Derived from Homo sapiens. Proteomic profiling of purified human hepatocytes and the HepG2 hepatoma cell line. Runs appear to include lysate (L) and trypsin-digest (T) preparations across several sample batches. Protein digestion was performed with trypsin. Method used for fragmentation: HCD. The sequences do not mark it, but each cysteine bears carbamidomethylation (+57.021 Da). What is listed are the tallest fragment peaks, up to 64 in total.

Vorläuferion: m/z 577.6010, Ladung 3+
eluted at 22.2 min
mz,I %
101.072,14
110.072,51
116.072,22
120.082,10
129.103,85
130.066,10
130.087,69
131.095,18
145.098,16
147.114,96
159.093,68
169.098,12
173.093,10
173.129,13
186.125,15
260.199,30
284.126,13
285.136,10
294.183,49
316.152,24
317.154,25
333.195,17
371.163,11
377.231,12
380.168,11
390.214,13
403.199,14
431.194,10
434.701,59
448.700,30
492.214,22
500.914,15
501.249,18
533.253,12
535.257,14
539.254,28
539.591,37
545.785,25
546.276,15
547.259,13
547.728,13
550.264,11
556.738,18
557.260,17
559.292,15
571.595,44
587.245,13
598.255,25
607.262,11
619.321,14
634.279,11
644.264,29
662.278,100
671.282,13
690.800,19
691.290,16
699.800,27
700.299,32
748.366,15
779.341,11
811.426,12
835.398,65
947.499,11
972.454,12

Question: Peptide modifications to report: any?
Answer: None to report.

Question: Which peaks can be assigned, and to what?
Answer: y1+ +K at 147.114, y2+ +W at 333.195, y3+ +G at 390.214, y5+ +TQ at 619.321, y6+ +E at 748.366, y7+ +S at 835.398, y8+ +H at 972.454, y9++ +P at 535.257, y13+++ at 500.914, y14+++ +D at 539.254, b6+ at 662.278, b7++ +P at 380.168, b8++ +H at 448.700, b9++ +S at 492.214, b10++ +E at 556.738, b11++ +T at 607.262, b12++ +Q at 671.282, b13++ +G at 699.800, y1-H2O+ at 129.103, y1-NH3+ at 130.087, y4-NH3+ at 501.249, b6-H2O+ at 644.264, b7-H2O++ at 371.163, b10-H2O++ at 547.728, b11-H2O++ at 598.255, b13-H2O++ at 690.800, b13-NH3++ at 691.290, a6+ at 634.279, precursor-H2O+++ at 571.595, imm(Q) at 101.072, imm(H) at 110.072, imm(W) at 159.093, y14+++ isotope at 539.591, b13++ isotope at 700.299

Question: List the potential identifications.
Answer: DDRTSSPHSETQGWK
Chance of being right: 0.99